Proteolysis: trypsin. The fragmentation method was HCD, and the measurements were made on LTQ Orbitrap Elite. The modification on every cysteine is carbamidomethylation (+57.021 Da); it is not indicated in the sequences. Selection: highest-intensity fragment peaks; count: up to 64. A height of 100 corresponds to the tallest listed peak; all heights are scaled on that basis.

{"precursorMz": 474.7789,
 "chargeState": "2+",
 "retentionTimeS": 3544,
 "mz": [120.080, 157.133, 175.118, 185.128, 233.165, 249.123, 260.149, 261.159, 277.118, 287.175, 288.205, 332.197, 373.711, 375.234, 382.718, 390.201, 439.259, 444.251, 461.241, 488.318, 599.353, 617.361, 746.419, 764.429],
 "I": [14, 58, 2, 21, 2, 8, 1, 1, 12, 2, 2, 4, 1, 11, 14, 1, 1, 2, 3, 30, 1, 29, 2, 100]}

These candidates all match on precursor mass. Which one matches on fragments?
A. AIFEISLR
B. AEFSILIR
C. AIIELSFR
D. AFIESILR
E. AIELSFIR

Chosen: A (AIFEISLR).

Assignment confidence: very high, 99%
Peaks accounted for:
120.08  imm. F
157.13  a2
175.12  y1
185.13  b2
233.17  internal IF-CO
249.12  internal FE-CO
261.16  internal IF
277.12  internal FE
288.21  y2
332.20  b3
373.71  y6-H2O^2
375.23  y3
382.72  y6^2
390.20  internal IFE
439.26  y7^2
461.24  b4
488.32  y4
599.35  y5-H2O
617.36  y5
746.42  y6-H2O
764.43  y6